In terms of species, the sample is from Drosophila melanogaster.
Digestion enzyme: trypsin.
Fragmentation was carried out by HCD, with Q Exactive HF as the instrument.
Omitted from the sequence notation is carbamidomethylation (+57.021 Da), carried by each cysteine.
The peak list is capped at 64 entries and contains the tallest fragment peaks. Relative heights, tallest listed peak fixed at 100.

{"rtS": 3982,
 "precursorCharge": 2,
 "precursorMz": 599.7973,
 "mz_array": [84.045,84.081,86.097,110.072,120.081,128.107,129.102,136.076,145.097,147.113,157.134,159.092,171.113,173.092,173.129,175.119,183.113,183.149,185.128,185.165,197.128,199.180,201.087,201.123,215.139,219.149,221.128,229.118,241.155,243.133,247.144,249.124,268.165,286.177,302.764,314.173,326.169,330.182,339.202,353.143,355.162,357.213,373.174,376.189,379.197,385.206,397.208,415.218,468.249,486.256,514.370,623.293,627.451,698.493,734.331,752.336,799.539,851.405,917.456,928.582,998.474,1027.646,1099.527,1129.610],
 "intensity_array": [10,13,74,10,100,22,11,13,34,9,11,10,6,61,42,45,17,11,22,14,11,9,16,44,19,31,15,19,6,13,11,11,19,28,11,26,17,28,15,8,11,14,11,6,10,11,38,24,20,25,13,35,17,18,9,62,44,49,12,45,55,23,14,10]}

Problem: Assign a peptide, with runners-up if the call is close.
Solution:
* VTFVEFWDR	confident, 99%

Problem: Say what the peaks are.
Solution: y1 = 175.119; y4 = 623.293; y5 = 752.336; y6 = 851.405; y7 = 998.474; y8 = 1099.527; b2 = 201.123; y5-H2O = 734.331; b2-H2O = 183.113; b3-H2O = 330.182; a2 = 173.129; internal FVE = 376.189; immonium E-H2O = 84.045; immonium F = 120.081; immonium W = 159.092
Likely co-fragmented peptide: TAVETAILLLR, 2+, precursor 600.37. Ions: b2 = 173.092; y4 = 514.370; y5 = 627.451; y6 = 698.493; y7 = 799.539; y8 = 928.582; y9 = 1027.646